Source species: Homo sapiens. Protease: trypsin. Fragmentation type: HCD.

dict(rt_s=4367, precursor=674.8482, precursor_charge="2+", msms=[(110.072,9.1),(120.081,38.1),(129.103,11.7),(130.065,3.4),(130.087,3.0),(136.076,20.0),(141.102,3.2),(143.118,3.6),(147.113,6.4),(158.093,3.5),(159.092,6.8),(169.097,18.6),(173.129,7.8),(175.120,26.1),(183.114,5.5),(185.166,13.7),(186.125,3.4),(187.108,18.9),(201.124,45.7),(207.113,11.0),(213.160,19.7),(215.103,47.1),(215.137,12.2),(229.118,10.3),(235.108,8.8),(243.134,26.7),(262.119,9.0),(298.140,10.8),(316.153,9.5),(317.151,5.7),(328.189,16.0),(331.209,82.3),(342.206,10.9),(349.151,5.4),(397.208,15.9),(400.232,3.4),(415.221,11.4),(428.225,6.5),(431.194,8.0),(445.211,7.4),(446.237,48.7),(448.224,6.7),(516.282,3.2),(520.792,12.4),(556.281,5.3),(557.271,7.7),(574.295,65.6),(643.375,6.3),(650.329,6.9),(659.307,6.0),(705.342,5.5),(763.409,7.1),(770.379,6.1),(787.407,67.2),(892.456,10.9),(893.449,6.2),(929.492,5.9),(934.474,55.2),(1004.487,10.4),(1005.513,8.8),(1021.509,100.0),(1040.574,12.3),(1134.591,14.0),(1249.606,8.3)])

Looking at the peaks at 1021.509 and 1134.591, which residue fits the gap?
The residue matching the gap of 113.082 is leucine or isoleucine (L/I), residue mass 113.084.

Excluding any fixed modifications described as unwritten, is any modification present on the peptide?
Yes, the peptide is modified: deamidation on N9.

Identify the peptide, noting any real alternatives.
VDISFNVQN(deam)GVR
Estimated confidence: 99%
Not ruled out: nothing close

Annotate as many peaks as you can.
1021.509 [y9], 331.209 [y3], 787.407 [y7], 574.295 [y5], 934.474 [y8], 446.237 [y4], 215.103 [b2], 201.124 [int(IS)], 120.081 [F immonium], 175.120 [y1], 187.108 [a2], 328.189 [b3], 397.208 [b4-H2O], 1134.591 [y10], 415.221 [b4], 207.113 [int(SF-CO)], 298.140 [int(DIS-H2O)], 1004.487 [y9-NH3], 229.118 [int(DI)], 316.153 [int(DIS)], 262.119 [int(FN)], 235.108 [int(SF)], 173.129 [int(IS-CO)], 557.271 [y5-NH3], 428.225 [y4-H2O], 770.379 [y7-NH3], 659.307 [b6-NH3], 183.114 [int(IS-H2O)], 349.151 [int(SFN)], 158.093 [y1-NH3]

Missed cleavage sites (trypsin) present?
No missed sites.

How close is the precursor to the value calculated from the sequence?
Using the theoretical m/z of 674.8464, one obtains an error of +2.6 ppm.

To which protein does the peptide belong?
Terminal nucleotidyltransferase 4B (TENT4B, Q8NDF8), residues 231 to 242.

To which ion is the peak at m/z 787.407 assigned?
The ion at m/z 787.407 is y7, corresponding to the last 7 residues (NVQNGVR), charge 1+.